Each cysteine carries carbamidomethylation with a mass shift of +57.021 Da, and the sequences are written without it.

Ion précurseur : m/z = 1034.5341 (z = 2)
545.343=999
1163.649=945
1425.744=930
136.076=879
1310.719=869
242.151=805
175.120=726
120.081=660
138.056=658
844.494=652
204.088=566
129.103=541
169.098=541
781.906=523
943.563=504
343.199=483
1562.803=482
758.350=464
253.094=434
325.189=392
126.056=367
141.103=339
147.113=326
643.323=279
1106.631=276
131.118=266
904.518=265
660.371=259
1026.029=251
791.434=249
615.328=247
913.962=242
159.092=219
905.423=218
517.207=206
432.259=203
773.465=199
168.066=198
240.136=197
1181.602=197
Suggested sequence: IQTYHDFGYVALDIASVR
Probability: 0.99
Modifications: none
Calculated monoisotopic mass: 2067.0425 Da
Precursor error: +5.4 ppm
Intensity explained: 72%
Bonds covered: 13 of 17
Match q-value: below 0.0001
Neutral mass: 2067.054 Da
Residues whose order the peaks leave open: I1-Q2, A11-L12, A15-V17
Assignments: y5 (545.343) | y11 (1163.649) | y13 (1425.744) | imm(Y) (136.076) | y12 (1310.719) | b2 (242.151) | y1 (175.120) | imm(F) (120.081) | y8 (844.494) | y14(2+) (781.906) | y9 (943.563) | b3 (343.199) | y14 (1562.803) | b6 (758.350) | internal HD (253.094) | b3-H2O (325.189) | b5 (643.323) | y10 (1106.631) | y6 (660.371) | precursor-NH3(2+) (1026.029) | a5 (615.328) | y16(2+) (913.962) | b7 (905.423) | internal TYHD (517.207) | y4 (432.259)

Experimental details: The biological material was derived from Bombyx mori. Conditions of this sample: extract: HILIC glycopeptide enrichment, trypsin in-solution digest. Proteolytic enzyme: trypsin. Run on Q Exactive HF, fragmented with HCD.